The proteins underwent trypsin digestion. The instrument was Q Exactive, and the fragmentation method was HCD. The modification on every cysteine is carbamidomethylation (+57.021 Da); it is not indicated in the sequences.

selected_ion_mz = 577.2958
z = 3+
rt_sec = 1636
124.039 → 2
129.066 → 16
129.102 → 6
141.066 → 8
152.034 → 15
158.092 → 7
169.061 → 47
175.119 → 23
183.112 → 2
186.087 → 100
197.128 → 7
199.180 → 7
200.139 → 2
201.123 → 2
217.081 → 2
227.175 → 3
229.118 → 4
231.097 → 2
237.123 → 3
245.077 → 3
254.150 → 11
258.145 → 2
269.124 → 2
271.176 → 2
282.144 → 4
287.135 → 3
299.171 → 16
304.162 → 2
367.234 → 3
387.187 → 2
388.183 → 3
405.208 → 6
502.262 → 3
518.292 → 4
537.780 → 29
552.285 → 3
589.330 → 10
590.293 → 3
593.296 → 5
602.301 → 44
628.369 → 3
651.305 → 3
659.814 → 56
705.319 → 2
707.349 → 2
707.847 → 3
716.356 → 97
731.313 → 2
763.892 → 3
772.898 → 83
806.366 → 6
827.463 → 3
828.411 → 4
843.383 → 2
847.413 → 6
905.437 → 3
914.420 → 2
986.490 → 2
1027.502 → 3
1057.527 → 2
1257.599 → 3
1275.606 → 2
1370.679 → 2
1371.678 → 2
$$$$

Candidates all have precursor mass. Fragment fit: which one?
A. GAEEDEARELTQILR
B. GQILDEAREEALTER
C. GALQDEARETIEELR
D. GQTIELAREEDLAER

Option B: GQILDEAREEALTER. Matched b and y ion counts: 2 for A, 14 for B, 2 for C and 5 for D.

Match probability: 0.99
Explained peaks:
175.119 y1
304.162 y2
405.208 y3
518.292 y4
589.330 y5
847.413 y7
502.262 y8++
537.780 y9++
602.301 y10++
659.814 y11++
716.356 y12++
772.898 y13++
186.087 b2
299.171 b3
287.135 y2-NH3
388.183 y3-NH3
986.490 y8-NH3
1057.527 y9-NH3
593.296 y10-H2O++
651.305 y11-NH3++
707.349 y12-H2O++
707.847 y12-NH3++
763.892 y13-H2O++
828.411 y14-NH3++
169.061 b2-NH3
282.144 b3-NH3
158.092 a2
271.176 a3
199.180 internal IL-CO
201.123 internal LD-CO
217.081 internal DE-CO
227.175 internal IL
229.118 internal LD
231.097 internal TE
245.077 internal DE